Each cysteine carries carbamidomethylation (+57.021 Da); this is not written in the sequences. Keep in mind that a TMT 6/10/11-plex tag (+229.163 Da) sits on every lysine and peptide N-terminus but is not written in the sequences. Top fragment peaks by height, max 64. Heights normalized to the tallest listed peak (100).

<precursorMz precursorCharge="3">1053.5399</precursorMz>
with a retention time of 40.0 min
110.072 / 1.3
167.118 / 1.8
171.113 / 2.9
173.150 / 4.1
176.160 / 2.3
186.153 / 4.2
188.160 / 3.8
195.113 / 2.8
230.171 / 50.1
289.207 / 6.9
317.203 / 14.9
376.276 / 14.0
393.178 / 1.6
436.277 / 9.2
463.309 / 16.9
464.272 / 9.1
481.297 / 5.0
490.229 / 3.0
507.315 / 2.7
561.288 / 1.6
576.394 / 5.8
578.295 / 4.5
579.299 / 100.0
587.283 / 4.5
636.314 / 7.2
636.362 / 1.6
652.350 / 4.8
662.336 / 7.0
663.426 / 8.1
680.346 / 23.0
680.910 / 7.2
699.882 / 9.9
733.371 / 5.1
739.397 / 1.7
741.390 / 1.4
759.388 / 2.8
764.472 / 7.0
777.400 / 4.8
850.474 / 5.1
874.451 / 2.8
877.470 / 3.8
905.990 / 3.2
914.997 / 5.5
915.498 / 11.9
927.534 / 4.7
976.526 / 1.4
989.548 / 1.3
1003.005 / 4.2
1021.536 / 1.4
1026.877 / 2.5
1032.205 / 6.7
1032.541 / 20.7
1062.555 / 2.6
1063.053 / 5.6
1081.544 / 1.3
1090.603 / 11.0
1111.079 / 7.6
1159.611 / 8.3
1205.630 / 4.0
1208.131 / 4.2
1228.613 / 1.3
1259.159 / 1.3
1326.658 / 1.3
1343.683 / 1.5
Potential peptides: {"SFDTPPPPM[Oxidation]DEKHN[Deamidated]YYTSISK": 0.80, "SFDTPPP[Oxidation]PMDEKHN[Deamidated]YYTSISK": 0.05, "SFDTPPPP[Oxidation]MDEKHN[Deamidated]YYTSISK": 0.05}
Same sequence; the site is what is uncertain.
Labelled peaks (best match):
mz,ion
376.276,y1
463.309,y2
576.394,y3
663.426,y4
764.472,y5
927.534,y6
1090.603,y7
1205.630,y8
850.474,y10 2+
914.997,y11 2+
317.203,b1
464.272,b2
579.299,b3
680.346,b4
777.400,b5
874.451,b6
905.990,y11-H2O 2+
561.288,b3-H2O
662.336,b4-H2O
759.388,b5-H2O
289.207,a1
436.277,a2
652.350,a4
1032.205,p-CH4SO 3+
167.118,int. PP-CO
195.113,int. PP
739.397,int. DEKH
110.072,immonium H
230.171,intact tag
915.498,y11 2+ isotope
1032.541,p-CH4SO 3+ isotope

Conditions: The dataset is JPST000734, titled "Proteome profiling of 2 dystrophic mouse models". The sample originates from Mus musculus. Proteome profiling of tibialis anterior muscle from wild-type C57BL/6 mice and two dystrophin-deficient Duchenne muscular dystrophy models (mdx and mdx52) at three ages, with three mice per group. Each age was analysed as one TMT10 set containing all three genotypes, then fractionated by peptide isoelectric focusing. Conditions of this sample: strain: C57BL/6 background; material: tibialis anterior muscle; health: mixed: healthy and Duchenne muscular dystrophy models; time: 16 weeks of age; multiplexed genotypes: wild type, mdx, mdx52 (3 mice each); fraction: IEF fraction 54. Enzymatic digestion was performed using trypsin. Spectra were acquired by HCD fragmentation; the instrument was Q Exactive.